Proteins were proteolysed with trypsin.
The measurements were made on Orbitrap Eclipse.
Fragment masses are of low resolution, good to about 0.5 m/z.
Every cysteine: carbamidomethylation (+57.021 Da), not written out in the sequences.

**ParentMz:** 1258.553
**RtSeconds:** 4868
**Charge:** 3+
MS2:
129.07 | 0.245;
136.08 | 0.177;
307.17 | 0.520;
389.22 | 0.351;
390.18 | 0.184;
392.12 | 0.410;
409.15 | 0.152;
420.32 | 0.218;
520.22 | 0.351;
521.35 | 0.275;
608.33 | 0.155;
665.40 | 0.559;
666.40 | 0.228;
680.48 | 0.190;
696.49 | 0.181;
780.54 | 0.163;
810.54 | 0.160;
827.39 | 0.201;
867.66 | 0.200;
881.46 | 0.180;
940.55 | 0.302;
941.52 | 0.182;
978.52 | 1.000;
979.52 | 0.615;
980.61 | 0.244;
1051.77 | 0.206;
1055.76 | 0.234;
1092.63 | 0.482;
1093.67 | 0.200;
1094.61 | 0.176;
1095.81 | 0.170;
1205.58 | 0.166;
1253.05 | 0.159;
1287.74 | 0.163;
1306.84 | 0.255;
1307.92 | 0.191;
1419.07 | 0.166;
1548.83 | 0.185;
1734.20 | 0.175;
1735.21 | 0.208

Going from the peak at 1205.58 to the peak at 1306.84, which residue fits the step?
Here the gap is 101.26, a match for threonine (T) with its residue mass of 101.05.

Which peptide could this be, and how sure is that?
MPYQCFINGQFTDADDGKTYDTINPTDGSTICK (confidence 99%)

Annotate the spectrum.
* 307.17 = y2
* 420.32 = y3
* 608.33 = y5
* 665.40 = y6
* 780.54 = y7
* 881.46 = y8
* 978.52 = y9
* 1092.63 = y10
* 1205.58 = y11
* 1306.84 = y12
* 392.12 = b3
* 520.22 = b4
* 680.48 = b5
* 827.39 = b6
* 940.55 = b7
* 1734.20 = b31++
* 129.07 = y1-H2O
* 1253.05 = p-H2O+++
* 136.08 = immonium Y
* 666.40 = y6 iso1
* 941.52 = b7 iso1
* 979.52 = y9 iso1
* 1093.67 = y10 iso1
* 1307.92 = y12 iso1

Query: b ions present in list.
b3, b4, b5, b6, b7 and b31.

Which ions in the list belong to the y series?
y2, y3, y5, y6, y7, y8, y9, y10, y11 and y12.